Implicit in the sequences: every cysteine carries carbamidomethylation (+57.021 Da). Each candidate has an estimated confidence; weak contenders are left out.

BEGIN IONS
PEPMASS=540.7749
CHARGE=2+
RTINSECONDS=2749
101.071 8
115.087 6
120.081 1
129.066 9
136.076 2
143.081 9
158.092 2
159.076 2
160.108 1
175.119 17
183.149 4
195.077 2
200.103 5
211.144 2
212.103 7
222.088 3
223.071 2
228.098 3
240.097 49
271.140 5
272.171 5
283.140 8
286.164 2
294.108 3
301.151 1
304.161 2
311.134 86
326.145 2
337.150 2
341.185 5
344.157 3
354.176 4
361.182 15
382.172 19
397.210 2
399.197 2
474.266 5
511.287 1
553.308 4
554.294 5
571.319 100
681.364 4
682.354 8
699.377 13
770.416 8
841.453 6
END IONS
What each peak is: y1 = 175.119, y2 = 304.161, y3 = 361.182, y4 = 474.266, y5 = 571.319, y5^2 = 286.164, y6 = 699.377, y7 = 770.416, y8 = 841.453, b2 = 240.097, b3 = 311.134, b4 = 382.172, y1-NH3 = 158.092, y3-NH3 = 344.157, y5-H2O = 553.308, y5-NH3 = 554.294, y6-H2O = 681.364, y6-NH3 = 682.354, y6-H2O^2 = 341.185, b2-H2O = 222.088, b2-NH3 = 223.071, b3-NH3 = 294.108, a2 = 212.103, a3 = 283.140, a4 = 354.176, int. AA-CO = 115.087, int. AA = 143.081, int. PL-CO = 183.149, int. QA = 200.103, int. PL = 211.144, int. QAA = 271.140, int. PLGE = 397.210, int. QAAQ = 399.197, imm. Q = 101.071
Candidate: [Gln->pyro-Glu]-QQAAQPLGER (firm, 99%)
Precursor error: -0.7 ppm
Matched intensity: 93%
Bonds covered: 8 of 9
Protein's organism: Homo sapiens

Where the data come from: The sample was taken from Homo sapiens. The sample: run type: fraction series; material: post-mortem brain tissue; clinical group: dementia; fraction: ERLIC fraction 10. The protein sample was treated with trypsin for digestion. Ion dissociation was performed by HCD.